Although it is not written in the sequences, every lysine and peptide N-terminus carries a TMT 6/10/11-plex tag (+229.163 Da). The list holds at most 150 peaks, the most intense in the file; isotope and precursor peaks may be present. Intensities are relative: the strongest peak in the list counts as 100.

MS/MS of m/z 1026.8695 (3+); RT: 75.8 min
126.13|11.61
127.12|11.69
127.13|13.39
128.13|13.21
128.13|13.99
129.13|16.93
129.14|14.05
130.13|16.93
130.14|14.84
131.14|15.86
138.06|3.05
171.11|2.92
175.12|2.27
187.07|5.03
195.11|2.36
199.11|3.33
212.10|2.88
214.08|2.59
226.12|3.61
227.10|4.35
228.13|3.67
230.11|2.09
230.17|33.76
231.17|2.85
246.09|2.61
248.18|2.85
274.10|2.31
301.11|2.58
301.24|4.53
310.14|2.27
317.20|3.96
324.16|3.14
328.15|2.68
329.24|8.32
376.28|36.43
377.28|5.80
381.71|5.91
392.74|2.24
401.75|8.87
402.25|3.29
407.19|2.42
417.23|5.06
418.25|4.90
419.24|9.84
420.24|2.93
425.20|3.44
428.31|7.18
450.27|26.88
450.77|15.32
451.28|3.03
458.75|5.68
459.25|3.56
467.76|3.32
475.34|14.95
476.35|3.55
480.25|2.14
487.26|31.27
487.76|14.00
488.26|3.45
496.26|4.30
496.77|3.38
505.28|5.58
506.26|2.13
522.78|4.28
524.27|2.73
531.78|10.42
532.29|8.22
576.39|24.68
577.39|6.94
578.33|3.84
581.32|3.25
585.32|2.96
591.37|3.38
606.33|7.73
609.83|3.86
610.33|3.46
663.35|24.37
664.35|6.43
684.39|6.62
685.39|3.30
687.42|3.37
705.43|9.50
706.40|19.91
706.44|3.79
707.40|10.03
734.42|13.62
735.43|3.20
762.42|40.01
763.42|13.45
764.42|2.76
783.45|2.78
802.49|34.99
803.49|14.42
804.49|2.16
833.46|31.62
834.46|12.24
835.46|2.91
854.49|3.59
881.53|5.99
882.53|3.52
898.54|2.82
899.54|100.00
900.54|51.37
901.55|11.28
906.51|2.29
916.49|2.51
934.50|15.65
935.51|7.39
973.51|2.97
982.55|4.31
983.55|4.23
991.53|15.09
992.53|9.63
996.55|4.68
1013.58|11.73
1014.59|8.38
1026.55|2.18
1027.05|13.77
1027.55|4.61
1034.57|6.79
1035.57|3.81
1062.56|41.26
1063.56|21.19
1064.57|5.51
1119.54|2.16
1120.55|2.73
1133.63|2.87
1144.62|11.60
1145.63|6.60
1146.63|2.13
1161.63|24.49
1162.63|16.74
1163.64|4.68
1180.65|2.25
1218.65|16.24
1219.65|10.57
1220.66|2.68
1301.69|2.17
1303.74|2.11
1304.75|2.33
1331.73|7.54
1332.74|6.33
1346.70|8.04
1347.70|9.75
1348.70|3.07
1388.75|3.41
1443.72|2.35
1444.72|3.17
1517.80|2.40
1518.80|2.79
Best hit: STSTGVATGAVGLGESSGSVMNPPETVK (0.99)
PTMs: only the fixed ones; Formula: C124[13C]8H222N32[15N]2O47S; Share of listed intensity explained: 79%; Bond coverage: 23 of 27; Protein: Proton-coupled zinc antiporter SLC30A9, mitochondrial (ZnT49B, A1Z935); Position in protein: 138-165; Order not shown by the fragments: S16-V20
Fragment assignments: y1 at 376.28, y2 at 475.34, y3 at 576.39, y4 at 705.43, y5 at 802.49, y5(2+) at 401.75, y6 at 899.54, y6(2+) at 450.27, y7 at 1013.58, y8 at 1144.62, b1 at 317.20, b2 at 418.25, b3 at 505.28, b4 at 606.33, b5 at 663.35, b6 at 762.42, b7 at 833.46, b8 at 934.50, b9 at 991.53, b10 at 1062.56, b11 at 1161.63, b12 at 1218.65, b13 at 1331.73, b14 at 1388.75, b15 at 1517.80, y4-H2O at 687.42, y5-H2O(2+) at 392.74, y6-H2O at 881.53, y7-NH3 at 996.55, b8-H2O at 916.49, b9-H2O at 973.51, a4 at 578.33, a6 at 734.42, a8 at 906.51, a10 at 1034.57, a11 at 1133.63, a13 at 1303.74, internal-VA at 171.11, internal-GE at 187.07, internal-PP at 195.11, internal-PE-CO at 199.11, internal-NP at 212.10, internal-PE at 227.10, internal-GVA at 228.13, internal-ATG at 230.11, internal-MN at 246.09, internal-GES at 274.10, internal-PET-H2O at 310.14, internal-PPE at 324.16, internal-PET at 328.15, internal-PPET at 425.20, internal-PPETV at 524.27, tag ion at 230.17, reporter at 126.13, reporter at 127.12, reporter at 127.13, reporter at 128.13, reporter at 128.13, reporter at 129.13, reporter at 129.14, reporter at 130.13, reporter at 130.14, reporter at 131.14, tag ion isotope at 231.17, y1 isotope at 377.28, y5(2+) isotope at 402.25, y6(2+) isotope at 450.77, y6(2+) 2nd isotope at 451.28, y2 isotope at 476.35, y3 isotope at 577.39, b5 isotope at 664.35, y4 isotope at 706.44, a6 isotope at 735.43, b6 isotope at 763.42, b6 2nd isotope at 764.42, y5 isotope at 803.49, y5 2nd isotope at 804.49, b7 isotope at 834.46, b7 2nd isotope at 835.46, y6-H2O isotope at 882.53, y6 isotope at 900.54, y6 2nd isotope at 901.55, b8 isotope at 935.51, b9 isotope at 992.53, y7 isotope at 1014.59, a10 isotope at 1035.57, b10 isotope at 1063.56, b10 2nd isotope at 1064.57, y8 isotope at 1145.63, y8 2nd isotope at 1146.63, b11 isotope at 1162.63, b11 2nd isotope at 1163.64, b12 isotope at 1219.65, b12 2nd isotope at 1220.66, a13 isotope at 1304.75, b13 isotope at 1332.74, b15 isotope at 1518.80

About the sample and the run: The sample comes from Drosophila melanogaster. Conditions of this sample: run type: fraction series; strain: w1118; material: thorax (skeletal muscle), male; mixed conditions: age 1 week and 8 weeks; fraction: 13. Enzymatic digestion was performed using trypsin. Instrument used: Orbitrap Fusion. Fragmentation used: HCD.